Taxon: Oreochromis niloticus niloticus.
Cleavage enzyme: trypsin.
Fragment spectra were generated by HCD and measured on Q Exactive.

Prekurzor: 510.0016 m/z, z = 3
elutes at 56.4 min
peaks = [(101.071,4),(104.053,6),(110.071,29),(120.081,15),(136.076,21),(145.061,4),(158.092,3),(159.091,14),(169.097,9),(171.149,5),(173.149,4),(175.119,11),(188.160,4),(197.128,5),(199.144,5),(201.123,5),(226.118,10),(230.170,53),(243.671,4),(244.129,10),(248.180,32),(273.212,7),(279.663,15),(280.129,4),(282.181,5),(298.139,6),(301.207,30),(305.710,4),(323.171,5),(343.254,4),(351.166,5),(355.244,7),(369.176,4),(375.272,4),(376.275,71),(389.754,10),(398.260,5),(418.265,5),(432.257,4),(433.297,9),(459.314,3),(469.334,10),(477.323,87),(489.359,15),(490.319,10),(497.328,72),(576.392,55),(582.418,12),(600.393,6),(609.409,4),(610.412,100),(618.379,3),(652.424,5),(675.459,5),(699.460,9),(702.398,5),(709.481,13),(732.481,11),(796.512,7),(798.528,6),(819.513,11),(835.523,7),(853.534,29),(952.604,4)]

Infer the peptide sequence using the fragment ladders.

With a charge of 3+, the precursor at m/z 510.0016 amounts to 1526.983 Da as a neutral molecule.

Beginning at water plus a proton (19.018), read the y ions from the C-terminus:
y1 376.275: +357.257 = K(+229.16)
y2 477.323: +101.048 = T
y3 576.392: +99.069 = V
y4 675.459: +99.067 = V
y5 732.481: +57.022 = G
y6 819.513: +87.032 = S
Beyond the last y ion, up to the whole peptide (MH+): 708.48 = an unread stretch

Series: b; read from: N-terminus; start: a proton (1.007):
b1 301.207: +300.200 = A with the terminal +229.16
b2 398.260: +97.053 = P
b3 497.328: +99.068 = V
b4 610.412: +113.084 = L/I
b5 709.481: +99.069 = V
b6 796.512: +87.031 = S
b7 853.534: +57.022 = G
b8 952.604: +99.070 = V
Remainder from the last b ion to MH+ minus water: 557.38 = an unread stretch

The peptide that matches is [+229.1629]-APVIVSGVVTK[+229.1629], with a calculated mass of 1526.980 Da. These steps cannot tell L from I.

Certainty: 0.99
Peak annotations: 376.28 y1; 477.32 y2; 576.39 y3; 675.46 y4; 732.48 y5; 819.51 y6; 301.21 b1; 398.26 b2; 497.33 b3; 610.41 b4; 709.48 b5; 796.51 b6; 853.53 b7; 952.60 b8; 459.31 y2-H2O; 835.52 b7-H2O; 273.21 a1; 469.33 a3; 582.42 a4; 145.06 int(SG); 171.15 int(VV-CO); 197.13 int(PV); 199.14 int(VV); 201.12 int(VT); 226.12 int(VSG-H2O); 244.13 int(VSG); 230.17 cleaved tag